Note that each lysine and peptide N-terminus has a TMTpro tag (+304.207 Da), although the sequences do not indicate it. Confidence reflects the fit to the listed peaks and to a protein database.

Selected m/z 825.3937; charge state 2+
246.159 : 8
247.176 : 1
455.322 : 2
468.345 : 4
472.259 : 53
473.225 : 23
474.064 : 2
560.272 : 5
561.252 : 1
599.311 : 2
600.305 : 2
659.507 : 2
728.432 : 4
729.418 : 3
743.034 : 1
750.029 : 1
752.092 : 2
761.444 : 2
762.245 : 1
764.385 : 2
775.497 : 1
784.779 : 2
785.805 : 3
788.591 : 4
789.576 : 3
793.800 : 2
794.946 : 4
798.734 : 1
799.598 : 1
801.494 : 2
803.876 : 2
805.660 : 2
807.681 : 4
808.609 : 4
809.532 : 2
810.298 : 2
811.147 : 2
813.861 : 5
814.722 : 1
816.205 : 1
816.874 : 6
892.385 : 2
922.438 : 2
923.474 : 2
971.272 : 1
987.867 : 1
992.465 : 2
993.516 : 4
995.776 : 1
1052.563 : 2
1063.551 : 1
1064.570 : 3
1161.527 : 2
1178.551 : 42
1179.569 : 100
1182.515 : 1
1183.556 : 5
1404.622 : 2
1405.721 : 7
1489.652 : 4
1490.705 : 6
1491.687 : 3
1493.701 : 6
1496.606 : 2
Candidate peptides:
#1 YMETYADPEAR (secure, 99%)
Monoisotopic mass: 1648.7728 Da
Intensity explained: 32%
Backbone bonds with an ion: 7 of 10
Organism: Drosophila melanogaster
Precursor neutral mass: 1648.773 Da
Matched peaks: {"246.16": "y2", "472.26": "y4", "599.31": "b2", "816.87": "parent-NH3++", "922.44": "y8", "992.47": "b5", "1063.55": "b6", "1178.55": "b7", "1182.52": "y10", "1404.62": "b9"}

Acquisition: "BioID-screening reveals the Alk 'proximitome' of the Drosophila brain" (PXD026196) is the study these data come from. The biological material was derived from Drosophila melanogaster. Experimental condition: material: larval brain; extract: streptavidin pull-down of biotinylated proteins. Digested with trypsin. Recorded with CID fragmentation (instrument: Orbitrap Fusion Lumos).